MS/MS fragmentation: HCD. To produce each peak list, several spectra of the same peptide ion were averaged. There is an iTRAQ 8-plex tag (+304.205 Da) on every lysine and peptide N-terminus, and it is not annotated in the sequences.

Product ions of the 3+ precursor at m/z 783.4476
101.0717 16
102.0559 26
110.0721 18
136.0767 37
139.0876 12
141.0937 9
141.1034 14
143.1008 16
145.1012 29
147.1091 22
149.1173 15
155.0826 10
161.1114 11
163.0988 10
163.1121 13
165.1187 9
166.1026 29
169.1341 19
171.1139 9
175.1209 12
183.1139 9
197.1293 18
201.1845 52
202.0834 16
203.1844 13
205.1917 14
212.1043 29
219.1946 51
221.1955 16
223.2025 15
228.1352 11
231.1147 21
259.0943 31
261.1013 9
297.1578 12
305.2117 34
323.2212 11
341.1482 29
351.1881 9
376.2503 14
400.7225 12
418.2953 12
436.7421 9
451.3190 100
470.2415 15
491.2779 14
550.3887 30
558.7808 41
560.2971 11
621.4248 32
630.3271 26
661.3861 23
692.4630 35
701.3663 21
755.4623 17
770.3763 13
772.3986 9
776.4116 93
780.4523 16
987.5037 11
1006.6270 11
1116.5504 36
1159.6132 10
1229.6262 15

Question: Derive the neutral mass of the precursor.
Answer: The m/z less the proton mass (1.00728), all multiplied by 3, is 2347.321 Da.

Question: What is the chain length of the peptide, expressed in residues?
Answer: Residues: 17.

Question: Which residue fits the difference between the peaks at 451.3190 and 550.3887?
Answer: Observed difference: 99.0697. Matching residue: valine (V). Residue mass: 99.0684.

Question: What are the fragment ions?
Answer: 102.0559 [imm E], 305.2117 [tag ion], 341.1482 [internal PNE], 376.2503 [b_1], 451.3190 [y_1], 491.2779 [b_2], 550.3887 [y_2], 621.4248 [y_3], 661.3861 [b_4], 692.4630 [y_4], 776.4116 [b_5], 987.5037 [b_7], 1006.6270 [y_7], 1116.5504 [b_8], 1229.6262 [b_9]

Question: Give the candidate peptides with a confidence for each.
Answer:
  ADGIDPNELLNSLAAVK, very strong, 99%